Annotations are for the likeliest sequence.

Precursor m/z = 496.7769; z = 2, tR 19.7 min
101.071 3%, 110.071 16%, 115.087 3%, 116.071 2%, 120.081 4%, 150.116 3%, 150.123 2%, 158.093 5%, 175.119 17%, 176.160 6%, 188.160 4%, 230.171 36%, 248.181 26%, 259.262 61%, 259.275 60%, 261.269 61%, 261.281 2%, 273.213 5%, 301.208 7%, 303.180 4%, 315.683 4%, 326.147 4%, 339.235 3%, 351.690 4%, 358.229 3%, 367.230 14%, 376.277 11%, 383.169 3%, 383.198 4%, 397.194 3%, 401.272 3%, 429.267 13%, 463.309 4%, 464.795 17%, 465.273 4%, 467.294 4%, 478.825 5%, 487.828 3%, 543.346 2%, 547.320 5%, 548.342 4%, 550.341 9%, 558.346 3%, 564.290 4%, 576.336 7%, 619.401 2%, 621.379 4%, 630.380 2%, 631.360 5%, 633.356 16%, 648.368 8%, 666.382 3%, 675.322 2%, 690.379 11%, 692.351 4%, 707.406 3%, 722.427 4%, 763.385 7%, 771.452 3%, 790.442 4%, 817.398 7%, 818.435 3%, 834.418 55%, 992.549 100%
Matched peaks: 175.119: y1 +R; 303.180: y2 +Q; 564.290: y5 +FGG; 692.351: y6 +Q; 301.208: b1 +(+229.16)-A; 429.267: b2 +Q; 576.336: b3 +F; 633.356: b4 +G; 690.379: b5 +G; 818.435: b6 +Q; 158.093: y1-NH3; 675.322: y6-NH3; 273.213: a1; 401.272: a2; 548.342: a3; 790.442: a6; 992.549: p; 101.071: immonium Q; 120.081: immonium F; 230.171: intact tag
Candidate peptides: {"(+229.16)-AQFGGQR": 0.99}
PTMs: a TMT 6/10/11-plex tag on the N-terminus
Precursor mass error: -1.0 ppm
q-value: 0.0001
Protein: DNA-directed RNA polymerase subunit beta (rpoB, P37870)
Residues: 1068-1074
Protein's organism: Bacillus subtilis
Order not shown by the fragments: none
Probable second peptide in the scan: (+229.16)-HPTTVTASSK(+229.16) [z=3] - 376.277: y1; 463.309: y2; 550.341: y3; 621.379: y4; 666.382: b4; 722.427: y5

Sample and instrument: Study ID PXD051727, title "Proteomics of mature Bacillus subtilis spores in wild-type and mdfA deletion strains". The sample originates from Bacillus subtilis PY79. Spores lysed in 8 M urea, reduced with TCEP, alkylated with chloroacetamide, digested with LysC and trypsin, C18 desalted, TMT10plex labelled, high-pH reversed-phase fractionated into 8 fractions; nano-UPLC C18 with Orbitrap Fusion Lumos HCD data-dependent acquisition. Conditions of this sample: strain: PY79; material: mature spores; extract: high pH reversed-phase peptide fraction; fraction: 5. The sample was digested using trypsin.